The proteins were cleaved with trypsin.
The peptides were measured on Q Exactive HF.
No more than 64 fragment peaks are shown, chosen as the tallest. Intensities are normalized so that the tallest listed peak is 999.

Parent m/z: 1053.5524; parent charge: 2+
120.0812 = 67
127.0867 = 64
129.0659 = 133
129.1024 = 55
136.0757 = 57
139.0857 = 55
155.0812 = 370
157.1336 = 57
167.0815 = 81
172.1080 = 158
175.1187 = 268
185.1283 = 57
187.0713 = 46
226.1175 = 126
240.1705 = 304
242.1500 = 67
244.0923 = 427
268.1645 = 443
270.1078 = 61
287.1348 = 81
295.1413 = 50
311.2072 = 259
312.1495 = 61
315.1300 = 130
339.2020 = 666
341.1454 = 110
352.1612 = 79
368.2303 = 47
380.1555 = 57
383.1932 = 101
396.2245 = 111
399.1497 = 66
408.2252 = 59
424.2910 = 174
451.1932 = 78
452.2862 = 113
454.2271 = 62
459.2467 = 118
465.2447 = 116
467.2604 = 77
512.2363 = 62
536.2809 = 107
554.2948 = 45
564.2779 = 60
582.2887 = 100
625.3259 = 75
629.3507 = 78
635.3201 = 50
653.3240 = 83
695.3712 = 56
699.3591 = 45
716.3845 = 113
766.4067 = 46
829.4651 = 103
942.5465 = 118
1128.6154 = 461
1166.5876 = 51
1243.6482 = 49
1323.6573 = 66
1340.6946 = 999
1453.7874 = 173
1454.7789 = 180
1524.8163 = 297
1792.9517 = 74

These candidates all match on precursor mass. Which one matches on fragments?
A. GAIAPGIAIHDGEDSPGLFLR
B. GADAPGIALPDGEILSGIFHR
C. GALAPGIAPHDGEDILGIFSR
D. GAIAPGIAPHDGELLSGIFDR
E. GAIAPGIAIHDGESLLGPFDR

Choice B, GADAPGIALPDGEILSGIFHR.

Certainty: 0.99
Interpreted peaks: y1+ +R 175.1187; y3+ +FH 459.2467; y5+ +GI 629.3507; y6+ +S 716.3845; y7+ +L 829.4651; y8+ +I 942.5465; y10+ +GE 1128.6154; y11+ +D 1243.6482; y12+ +P 1340.6946; y13+ +L 1453.7874; y14+ +A 1524.8163; b2+ +GA 129.0659; b3+ +D 244.0923; b4+ +A 315.1300; b7+ +PGI 582.2887; b8+ +A 653.3240; b9+ +L 766.4067; y6-NH3+ 699.3591; y12-NH3+ 1323.6573; b6-H2O+ 451.1932; b7-H2O+ 564.2779; b8-H2O+ 635.3201; a4+ 287.1348; a7+ 554.2948; a8+ 625.3259; internal PG-CO 127.0867; internal PG 155.0812; internal IA-CO 157.1336; internal IA 185.1283; internal AD 187.0713; internal APG 226.1175; internal GIA 242.1500; internal PGI 268.1645; internal PDG 270.1078; internal APGI 339.2020; internal DAPG 341.1454; internal LPDG 383.1932; internal PDGE 399.1497; internal PGIAL 452.2862; internal PDGEI 512.2363; imm(F) 120.0812; y13+ iso1 1454.7789